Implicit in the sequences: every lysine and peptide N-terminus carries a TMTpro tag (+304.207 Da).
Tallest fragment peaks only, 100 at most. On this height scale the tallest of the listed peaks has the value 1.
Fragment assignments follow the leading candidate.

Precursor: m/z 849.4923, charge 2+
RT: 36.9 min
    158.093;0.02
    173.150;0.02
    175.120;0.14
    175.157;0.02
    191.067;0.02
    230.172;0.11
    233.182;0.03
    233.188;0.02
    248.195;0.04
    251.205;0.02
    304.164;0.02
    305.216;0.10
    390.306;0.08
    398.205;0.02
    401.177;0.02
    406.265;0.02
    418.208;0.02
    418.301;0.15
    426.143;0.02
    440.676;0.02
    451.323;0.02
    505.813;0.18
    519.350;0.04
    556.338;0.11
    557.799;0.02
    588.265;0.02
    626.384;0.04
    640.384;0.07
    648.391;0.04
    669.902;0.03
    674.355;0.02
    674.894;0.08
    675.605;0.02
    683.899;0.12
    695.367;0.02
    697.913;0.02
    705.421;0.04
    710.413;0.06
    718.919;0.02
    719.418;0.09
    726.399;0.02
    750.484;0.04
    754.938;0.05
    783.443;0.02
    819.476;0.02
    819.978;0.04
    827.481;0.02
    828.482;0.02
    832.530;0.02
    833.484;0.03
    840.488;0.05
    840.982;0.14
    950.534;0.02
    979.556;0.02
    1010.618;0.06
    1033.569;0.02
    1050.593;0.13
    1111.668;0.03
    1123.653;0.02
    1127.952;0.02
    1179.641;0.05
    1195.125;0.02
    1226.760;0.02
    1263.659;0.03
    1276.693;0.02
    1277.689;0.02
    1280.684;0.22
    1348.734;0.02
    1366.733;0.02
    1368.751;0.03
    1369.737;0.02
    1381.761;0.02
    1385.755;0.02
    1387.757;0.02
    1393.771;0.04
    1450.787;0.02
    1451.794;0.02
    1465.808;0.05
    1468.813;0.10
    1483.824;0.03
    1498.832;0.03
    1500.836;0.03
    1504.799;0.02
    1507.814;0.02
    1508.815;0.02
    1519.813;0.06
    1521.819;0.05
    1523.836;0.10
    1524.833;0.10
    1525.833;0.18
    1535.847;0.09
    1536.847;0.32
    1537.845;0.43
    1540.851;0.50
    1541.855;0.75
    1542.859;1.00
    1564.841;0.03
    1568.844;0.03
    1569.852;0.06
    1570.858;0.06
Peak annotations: y8 = 1280.684; b1 = 418.301; parent-NH3^2 = 840.982; y1 = 175.120; y6 = 1050.593; whole tag = 305.216; a1 = 390.306; parent-H2O^2 = 840.488; y7 = 1179.641; b3 = 648.391; b2 = 519.350; y4-NH3 = 833.484; y8-NH3 = 1263.659; y3 = 418.208; y5 = 979.556; y6-NH3 = 1033.569; b7^2 = 697.913; y1-NH3 = 158.093; y2 = 304.164; y3-NH3 = 401.177
Candidate sequences:
1. ITEAEKNER, 0.99
Elemental formula: C60[13C]14H126N16[15N]4O24; Theoretical neutral mass: 1696.9605 Da; Precursor mass error: +5.6 ppm; Intensity explained: 18%; Cleavages seen: 7 of 8; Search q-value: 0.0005; Source protein: Ezrin (Ezr, P26040); Location: 518-526; Measured neutral mass: 1696.970 Da

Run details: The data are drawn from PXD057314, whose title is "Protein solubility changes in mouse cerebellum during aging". Origin (species): Mus musculus. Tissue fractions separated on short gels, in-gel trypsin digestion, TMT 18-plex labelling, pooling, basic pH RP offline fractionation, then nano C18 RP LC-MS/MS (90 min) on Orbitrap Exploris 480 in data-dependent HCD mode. Experimental condition: run type: fraction series; material: cerebellum; fraction: 64. The sample was digested using trypsin. Peptides were fragmented with HCD and the spectra were recorded on Orbitrap Exploris 480.